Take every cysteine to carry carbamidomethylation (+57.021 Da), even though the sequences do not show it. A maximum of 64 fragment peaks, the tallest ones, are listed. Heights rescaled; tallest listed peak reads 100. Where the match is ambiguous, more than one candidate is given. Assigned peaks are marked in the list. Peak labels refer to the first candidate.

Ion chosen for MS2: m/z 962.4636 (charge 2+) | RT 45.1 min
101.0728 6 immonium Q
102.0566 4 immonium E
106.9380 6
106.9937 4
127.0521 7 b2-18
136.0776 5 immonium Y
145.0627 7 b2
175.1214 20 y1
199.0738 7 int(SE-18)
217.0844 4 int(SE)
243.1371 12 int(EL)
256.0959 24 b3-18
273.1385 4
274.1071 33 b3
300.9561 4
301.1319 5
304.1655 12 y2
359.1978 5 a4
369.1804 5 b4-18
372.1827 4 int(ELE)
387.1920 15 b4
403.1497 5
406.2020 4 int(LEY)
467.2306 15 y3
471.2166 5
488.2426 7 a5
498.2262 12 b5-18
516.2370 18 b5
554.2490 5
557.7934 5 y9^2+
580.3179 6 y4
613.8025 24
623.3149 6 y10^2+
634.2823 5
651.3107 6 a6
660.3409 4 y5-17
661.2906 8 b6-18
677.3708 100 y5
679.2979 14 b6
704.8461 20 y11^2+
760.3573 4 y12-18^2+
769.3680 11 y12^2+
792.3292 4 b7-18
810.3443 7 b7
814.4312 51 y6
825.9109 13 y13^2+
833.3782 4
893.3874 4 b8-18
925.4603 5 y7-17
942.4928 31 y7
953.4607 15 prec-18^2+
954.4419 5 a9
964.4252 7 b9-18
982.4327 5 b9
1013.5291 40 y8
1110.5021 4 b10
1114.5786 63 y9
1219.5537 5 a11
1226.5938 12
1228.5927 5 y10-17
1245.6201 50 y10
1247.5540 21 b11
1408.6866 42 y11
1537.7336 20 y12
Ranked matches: {"GSELEYMTAQHPLYER": "99%"}
Molecular formula: C84H126N22O28S; Precursor mass error: +15.3 ppm; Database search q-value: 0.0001; From protein: Isoleucine--tRNA ligase (ileS, A0AAW9KAK8); Observed mass: 1922.913 Da; Order taken from the database: G1-S2

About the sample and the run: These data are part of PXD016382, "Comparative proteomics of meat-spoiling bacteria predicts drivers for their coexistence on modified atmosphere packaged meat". Sample details: material: bacterial cells; medium: meat simulation medium; time: exponential growth phase. The enzyme used for digestion was trypsin. Acquisition details: instrument Q Exactive HF-X, fragmentation HCD.